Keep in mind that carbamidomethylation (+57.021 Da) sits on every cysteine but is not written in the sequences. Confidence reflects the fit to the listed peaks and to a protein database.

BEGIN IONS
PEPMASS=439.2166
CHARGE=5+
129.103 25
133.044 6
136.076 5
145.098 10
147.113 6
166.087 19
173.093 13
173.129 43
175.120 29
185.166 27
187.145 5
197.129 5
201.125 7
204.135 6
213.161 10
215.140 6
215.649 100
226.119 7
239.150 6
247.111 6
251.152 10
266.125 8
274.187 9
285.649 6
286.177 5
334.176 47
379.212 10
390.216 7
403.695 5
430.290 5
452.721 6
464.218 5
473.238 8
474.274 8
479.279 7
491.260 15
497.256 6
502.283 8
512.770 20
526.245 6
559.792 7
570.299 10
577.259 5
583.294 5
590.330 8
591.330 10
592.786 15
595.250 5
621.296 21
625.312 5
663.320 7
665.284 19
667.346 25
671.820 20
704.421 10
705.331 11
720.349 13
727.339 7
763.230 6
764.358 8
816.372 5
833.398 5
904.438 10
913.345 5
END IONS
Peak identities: C(cam) immonium = 133.044, y1 = 175.120, y3 2+ = 215.649, b2 = 247.111, internal IHQ = 379.212, y3 = 430.290, b4 = 497.256, y9 2+ = 512.770, internal M[Oxidation]IHQ = 526.245, y10 2+ = 592.786, y11 2+ = 621.296, b5 = 625.312, y12 2+ = 671.820, y13-NH3 2+ = 727.339, b7-NH3 = 833.398
Peptide matches:
1) VM[Oxidation]IHQPQTGCGGHVEDVRR (secure)
PTMs: oxidation on M2
Calculated monoisotopic mass: 2191.0375 Da
Mass error: +4.2 ppm
Matched intensity: 33%
Cleavages seen: 9 of 18
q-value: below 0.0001

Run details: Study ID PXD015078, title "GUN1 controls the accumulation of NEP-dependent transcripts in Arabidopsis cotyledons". Organism: Arabidopsis thaliana. Conditions of this sample: strain: Col-0; genotype: wild type; material: seedlings (cotyledons); treatment: none (no lincomycin); time: 6 days after sowing; extract: soluble protein fraction. Cleavage enzyme: trypsin. MS instrument: Q Exactive.